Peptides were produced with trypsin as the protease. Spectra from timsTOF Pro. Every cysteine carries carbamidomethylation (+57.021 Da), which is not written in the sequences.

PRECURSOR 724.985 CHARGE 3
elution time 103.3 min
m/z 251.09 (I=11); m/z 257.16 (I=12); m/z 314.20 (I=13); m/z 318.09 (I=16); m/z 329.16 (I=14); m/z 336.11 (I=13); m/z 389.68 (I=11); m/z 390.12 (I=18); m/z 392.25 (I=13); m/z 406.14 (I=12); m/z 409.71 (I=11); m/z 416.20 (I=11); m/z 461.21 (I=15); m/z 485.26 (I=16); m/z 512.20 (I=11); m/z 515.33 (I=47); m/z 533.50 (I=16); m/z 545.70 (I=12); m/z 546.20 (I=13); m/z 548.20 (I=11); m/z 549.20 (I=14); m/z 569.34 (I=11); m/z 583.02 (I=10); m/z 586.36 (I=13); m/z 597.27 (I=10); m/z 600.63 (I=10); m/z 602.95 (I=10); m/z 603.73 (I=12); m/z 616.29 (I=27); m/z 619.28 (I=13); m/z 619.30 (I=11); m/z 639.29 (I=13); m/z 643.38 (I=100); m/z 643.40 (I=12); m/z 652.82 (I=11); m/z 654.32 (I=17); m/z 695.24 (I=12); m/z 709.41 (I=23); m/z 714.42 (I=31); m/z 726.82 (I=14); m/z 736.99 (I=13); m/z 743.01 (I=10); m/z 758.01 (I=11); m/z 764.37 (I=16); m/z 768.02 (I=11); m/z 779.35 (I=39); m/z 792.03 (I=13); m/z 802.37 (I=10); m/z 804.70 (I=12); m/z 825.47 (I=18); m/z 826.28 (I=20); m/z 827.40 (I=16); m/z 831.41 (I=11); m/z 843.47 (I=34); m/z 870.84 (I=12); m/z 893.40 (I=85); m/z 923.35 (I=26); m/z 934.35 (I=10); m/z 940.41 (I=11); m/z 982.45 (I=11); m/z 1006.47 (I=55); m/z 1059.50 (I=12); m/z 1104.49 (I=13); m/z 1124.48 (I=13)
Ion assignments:
318.09 DSD internal
485.26 y3
546.20 b5
616.29 y4
779.35 y5
893.40 y6
923.35 b8
1006.47 y7
Suggested sequence: DLDSDMVM[+15.9949]MLINYMYFR
Confidence: low
Close rivals: DLDSDM[+15.9949]VMMLINYMYFR (very low); DLDSDMVMM[+15.9949]LINYMYFR (very low)